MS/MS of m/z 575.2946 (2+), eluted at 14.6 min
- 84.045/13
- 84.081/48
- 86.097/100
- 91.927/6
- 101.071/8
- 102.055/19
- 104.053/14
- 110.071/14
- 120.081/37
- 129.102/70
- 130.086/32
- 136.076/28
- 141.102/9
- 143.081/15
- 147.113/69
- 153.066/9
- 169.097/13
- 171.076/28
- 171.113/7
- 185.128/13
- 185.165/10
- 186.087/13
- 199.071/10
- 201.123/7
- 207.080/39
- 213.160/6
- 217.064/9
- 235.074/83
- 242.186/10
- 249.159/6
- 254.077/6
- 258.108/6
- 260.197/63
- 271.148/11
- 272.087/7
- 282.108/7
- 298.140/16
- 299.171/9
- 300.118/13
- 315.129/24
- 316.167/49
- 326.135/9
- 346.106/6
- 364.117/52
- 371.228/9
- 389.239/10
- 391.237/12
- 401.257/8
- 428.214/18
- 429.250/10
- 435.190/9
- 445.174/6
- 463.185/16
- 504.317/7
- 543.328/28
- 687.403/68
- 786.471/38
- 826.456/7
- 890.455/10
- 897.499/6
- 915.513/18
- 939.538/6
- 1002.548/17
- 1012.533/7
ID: M(+15.99)SEVIGQEIK, very strong, 99%
PTMs: oxidation on M1
Elemental formula: C48H84N12O18S
Share of listed intensity explained: 73%
Cleavages seen: 7 of 9
Organism: Acetivibrio thermocellus
Measured neutral mass: 1148.575 Da
Residues whose order the peaks leave open: I5-Q7
Identified fragments:
E-H2O immonium: 84.045
K-NH3 immonium: 84.081
L/I immonium: 86.097
Q immonium: 101.071
E immonium: 102.055
M immonium: 104.053
y1-H2O: 129.102
y1-NH3: 130.086
y1: 147.113
b2-CH4SO: 171.076
internal-IG: 171.113
internal-VI-CO: 185.165
internal-GQ: 186.087
a2: 207.080
internal-VI: 213.160
b2-H2O: 217.064
b2: 235.074
y2-H2O: 242.186
internal-QE: 258.108
y2: 260.197
internal-IGQ: 299.171
b3-CH4SO: 300.118
internal-GQE: 315.129
b3-H2O: 346.106
b3: 364.117
y3-H2O: 371.228
y3: 389.239
internal-IGQE: 428.214
a4: 435.190
b4-H2O: 445.174
b4: 463.185
y6: 687.403
y7: 786.471
y8-H2O: 897.499
y8: 915.513
y9: 1002.548

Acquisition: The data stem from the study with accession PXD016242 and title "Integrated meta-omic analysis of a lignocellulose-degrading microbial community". Sample details: organism: SEM1b microbial consortium (Ruminiclostridium thermocellum, Coprothermobacter proteolyticus, Methanothermobacter thermautotrophicus and others); material: cells from culture; medium: spruce cellulose medium; time: 13 h. The peptides come from proteins digested with trypsin. Instrument = Q Exactive; fragmentation = HCD.